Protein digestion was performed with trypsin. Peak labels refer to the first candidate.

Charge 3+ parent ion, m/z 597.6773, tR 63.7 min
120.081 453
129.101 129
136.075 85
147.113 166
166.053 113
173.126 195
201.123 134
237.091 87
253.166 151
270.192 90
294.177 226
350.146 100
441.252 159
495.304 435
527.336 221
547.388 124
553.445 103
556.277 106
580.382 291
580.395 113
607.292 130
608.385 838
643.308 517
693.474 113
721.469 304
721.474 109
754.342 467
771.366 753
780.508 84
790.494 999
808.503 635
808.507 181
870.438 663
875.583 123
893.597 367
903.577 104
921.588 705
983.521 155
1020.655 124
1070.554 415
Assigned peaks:
120.081  imm F
129.101  y1-H2O
147.113  y1
201.123  internal LS
253.166  b2-NH3
270.192  b2
294.177  y2
441.252  y3
495.304  b4
556.277  y4
580.395  a5
608.385  b5
643.308  y5
693.474  a6
721.474  b6
754.342  y6-NH3
771.366  y6
780.508  a7
790.494  b7-H2O
808.503  b7
870.438  y7
893.597  a8
903.577  b8-H2O
921.588  b8
983.521  y8
1020.655  b9
1070.554  y9
Call: IRPQLLSLVQSDFFK 0.99
Modified residues: none; Formula: C84H135N21O22; Calculated mass: 1790.0091 Da; Precursor error: +0.6 ppm; Explained intensity: 82%; Cleavages seen: 12 of 14; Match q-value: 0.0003; Observed mass: 1790.010 Da